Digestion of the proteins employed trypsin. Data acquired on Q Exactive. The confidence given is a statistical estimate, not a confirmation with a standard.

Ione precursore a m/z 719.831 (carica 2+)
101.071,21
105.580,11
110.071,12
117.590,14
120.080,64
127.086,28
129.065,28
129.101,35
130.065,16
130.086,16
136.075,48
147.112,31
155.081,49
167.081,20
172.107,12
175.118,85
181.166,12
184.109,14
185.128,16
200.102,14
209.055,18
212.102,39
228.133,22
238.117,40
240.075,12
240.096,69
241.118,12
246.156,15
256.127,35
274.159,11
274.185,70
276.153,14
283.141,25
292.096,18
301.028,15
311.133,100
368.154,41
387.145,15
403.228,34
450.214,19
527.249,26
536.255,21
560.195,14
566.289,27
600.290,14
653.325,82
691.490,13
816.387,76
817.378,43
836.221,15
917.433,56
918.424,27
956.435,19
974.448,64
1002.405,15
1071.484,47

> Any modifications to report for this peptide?
Yes. Present: cyclisation to pyroglutamate on the N-terminus.

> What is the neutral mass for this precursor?
The calculation (m/z − 1.00728) × 2 returns 1437.647 Da.

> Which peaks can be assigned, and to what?
311.13 b3 | 175.12 y1 | 653.33 y5 | 816.39 y6 | 274.19 y2 | 240.10 b2 | 974.45 y8 | 917.43 y7 | 155.08 internal GP | 136.08 imm(Y) | 1071.48 y9 | 368.15 b4 | 238.12 internal PGT-H2O | 212.10 a2 | 256.13 internal PGT | 403.23 y3 | 127.09 internal GP-CO | 129.07 internal AG | 566.29 y4 | 527.25 y9-H2O²⁺ | 283.14 a3 | 101.07 imm(Q) | 536.26 y9²⁺ | 450.21 y7-H2O²⁺ | 956.44 y8-H2O | 200.10 internal QA | 600.29 y11²⁺ | 172.11 internal QA-CO

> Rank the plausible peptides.
[Gln->pyro-Glu]-QQAGPGTYSYEVR (99%)

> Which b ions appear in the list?
b2, b3 and b4.

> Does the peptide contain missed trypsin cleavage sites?
Missed cleavages: none.